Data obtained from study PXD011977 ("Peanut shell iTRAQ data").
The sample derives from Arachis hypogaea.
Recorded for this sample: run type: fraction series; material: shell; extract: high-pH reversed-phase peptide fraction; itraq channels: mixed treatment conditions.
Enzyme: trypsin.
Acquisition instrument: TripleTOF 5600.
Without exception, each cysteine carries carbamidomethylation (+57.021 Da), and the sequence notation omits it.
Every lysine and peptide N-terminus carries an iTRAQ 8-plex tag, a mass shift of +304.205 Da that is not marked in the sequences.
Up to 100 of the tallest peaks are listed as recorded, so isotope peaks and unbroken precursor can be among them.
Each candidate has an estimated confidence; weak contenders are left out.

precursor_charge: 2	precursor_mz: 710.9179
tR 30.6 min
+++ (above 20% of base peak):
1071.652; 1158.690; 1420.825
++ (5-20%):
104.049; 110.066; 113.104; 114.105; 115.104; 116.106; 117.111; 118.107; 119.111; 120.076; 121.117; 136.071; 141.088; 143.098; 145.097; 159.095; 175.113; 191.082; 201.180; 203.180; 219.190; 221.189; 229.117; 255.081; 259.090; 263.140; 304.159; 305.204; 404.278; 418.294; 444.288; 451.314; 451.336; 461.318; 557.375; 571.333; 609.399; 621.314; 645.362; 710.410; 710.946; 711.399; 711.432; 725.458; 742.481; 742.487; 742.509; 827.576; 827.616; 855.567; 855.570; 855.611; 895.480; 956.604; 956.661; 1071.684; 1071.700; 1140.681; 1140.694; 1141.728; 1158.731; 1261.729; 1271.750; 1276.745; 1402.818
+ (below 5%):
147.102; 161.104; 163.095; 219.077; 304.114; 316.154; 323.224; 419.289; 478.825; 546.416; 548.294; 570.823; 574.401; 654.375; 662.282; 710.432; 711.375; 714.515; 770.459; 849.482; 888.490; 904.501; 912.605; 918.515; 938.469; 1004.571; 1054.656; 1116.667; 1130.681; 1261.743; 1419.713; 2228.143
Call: RLPALTDSML
Certainty: almost certain
Modified residues: only the fixed ones | Formula: C55[13C]7H109N16[15N]O18S | Calculated monoisotopic mass: 1419.8062 Da | Precursor mass error: +10.6 ppm | Matched intensity: 37% | Backbone bonds with an ion: 8 of 9
Fragment assignments: 263.140 = y2, 461.318 = b1, 574.401 = b2, 742.487 = b4, 855.570 = b5, 956.604 = b6, 1071.652 = b7, 1158.690 = b8, 645.362 = b9^2, 557.375 = b2-17, 725.458 = b4-17, 419.289 = b5-18^2, 1140.681 = b8-18, 571.333 = b8-17^2, 827.576 = a5, 1130.681 = a8, 304.114 = int. TDS, 113.104 = tag reporter, 114.105 = tag reporter, 115.104 = tag reporter, 116.106 = tag reporter, 117.111 = tag reporter, 118.107 = tag reporter, 119.111 = tag reporter, 121.117 = tag reporter